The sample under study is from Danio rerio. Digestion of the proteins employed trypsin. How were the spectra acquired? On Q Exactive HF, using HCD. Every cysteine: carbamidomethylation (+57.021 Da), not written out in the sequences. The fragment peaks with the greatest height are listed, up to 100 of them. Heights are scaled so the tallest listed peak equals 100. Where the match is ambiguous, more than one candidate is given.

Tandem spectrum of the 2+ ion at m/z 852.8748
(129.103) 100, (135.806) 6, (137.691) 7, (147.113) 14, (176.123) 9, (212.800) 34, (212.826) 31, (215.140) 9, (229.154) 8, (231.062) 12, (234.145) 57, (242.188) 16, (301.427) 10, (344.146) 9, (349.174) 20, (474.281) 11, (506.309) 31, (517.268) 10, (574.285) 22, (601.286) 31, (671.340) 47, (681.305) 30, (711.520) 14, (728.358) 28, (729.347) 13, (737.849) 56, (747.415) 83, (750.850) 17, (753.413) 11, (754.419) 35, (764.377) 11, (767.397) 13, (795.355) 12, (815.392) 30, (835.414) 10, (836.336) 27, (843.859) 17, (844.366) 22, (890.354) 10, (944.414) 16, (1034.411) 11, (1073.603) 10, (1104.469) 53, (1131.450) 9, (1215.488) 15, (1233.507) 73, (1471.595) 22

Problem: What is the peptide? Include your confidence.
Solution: DDLKECESGPPQDSK
P(correct): 99%

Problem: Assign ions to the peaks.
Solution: 129.103 is y1-H2O+; 147.113 is y1+; 231.062 is b2+; 234.145 is y2+; 242.188 is internal LK; 344.146 is b3+; 349.174 is y3+; 574.285 is y5+; 601.286 is b5+; 671.340 is y6+; 681.305 is y12++; 728.358 is y7+; 737.849 is y13++; 795.355 is y14++; 815.392 is y8+; 843.859 is prec-H2O++; 844.366 is prec-NH3++; 890.354 is b7+; 1034.411 is b9+; 1104.469 is y10+; 1131.450 is b10+; 1215.488 is y11-H2O+; 1233.507 is y11+; 1471.595 is b13+

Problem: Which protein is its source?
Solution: Myxovirus (Influenza virus) resistance G isoform X1 (mxg, A0A8M3APM4), residues 352 to 366.